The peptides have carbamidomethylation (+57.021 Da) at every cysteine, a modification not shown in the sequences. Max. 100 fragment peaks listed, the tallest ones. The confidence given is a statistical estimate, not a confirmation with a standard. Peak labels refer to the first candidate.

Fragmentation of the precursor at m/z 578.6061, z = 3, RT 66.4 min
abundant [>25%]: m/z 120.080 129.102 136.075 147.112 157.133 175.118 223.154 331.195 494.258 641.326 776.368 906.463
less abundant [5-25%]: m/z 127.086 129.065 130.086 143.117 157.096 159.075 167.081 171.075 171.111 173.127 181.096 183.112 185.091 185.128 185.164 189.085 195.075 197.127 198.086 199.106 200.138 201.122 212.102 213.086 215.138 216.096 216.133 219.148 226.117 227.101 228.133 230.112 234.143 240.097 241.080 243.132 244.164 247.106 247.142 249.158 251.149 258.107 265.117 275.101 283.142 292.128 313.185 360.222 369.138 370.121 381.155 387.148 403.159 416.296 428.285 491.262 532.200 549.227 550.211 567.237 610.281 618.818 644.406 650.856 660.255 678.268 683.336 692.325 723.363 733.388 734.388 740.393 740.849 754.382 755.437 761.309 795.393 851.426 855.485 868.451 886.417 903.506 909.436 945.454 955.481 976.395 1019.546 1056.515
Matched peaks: y1 +K (147.11) | y2 +S (234.14) | y3 +P (331.20) | y4 +Y (494.26) | y5 +F (641.33) | y6 +V (740.39) | y7 +Q (868.45) | y8 +S (955.48) | b2 +QE (258.11) | b3 +E (387.15) | b4 +Y (550.21) | b5 +Q (678.27) | y1-18 (129.10) | y1-17 (130.09) | y2-18 (216.13) | y3-18 (313.19) | y3-18^2 (157.10) | y6-17 (723.36) | y7-17 (851.43) | b2-18 (240.10) | b2-17 (241.08) | b3-18 (369.14) | b3-17 (370.12) | b4-18 (532.20) | b5-18 (660.26) | b6-18 (761.31) | b8-18 (976.40) | a2 (230.11) | int PS-18 (167.08) | int TS-18 (171.08) | int PS (185.09) | int TS (189.09) | int SQ-18 (198.09) | int SQ (216.10) | int VF-28 (219.15) | int VF (247.14) | int YQ (292.13) | Imm-F (120.08) | Imm-Y (136.08)
Peptide call: QEEYQTSQVFYPSK
Confidence: very strong, 99%
Elemental formula: C78H112N18O27
Calculated mass: 1732.7944 Da
Precursor mass error: +1.2 ppm
Share of listed intensity explained: 52%
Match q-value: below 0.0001
Protein: Prolyl endopeptidase (LOC115579481, A0A671VTG7)
Position in protein: 482-495
Species: Sparus aurata
Residues the ladder does not order: Q1-E2
Probable second peptide in the scan: VGASASDGSVCVLDLRK, 3+, precursor 578.63. Ions: b3 (228.13) | y3 (416.30) | y5 (644.41) | y7 (903.51)

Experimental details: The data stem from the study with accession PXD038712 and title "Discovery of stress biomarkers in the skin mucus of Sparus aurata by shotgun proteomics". The biological material was derived from Sparus aurata. The sample: material: skin mucus; treatment: hypoxia. The proteins underwent trypsin digestion. These spectra were measured on Q Exactive.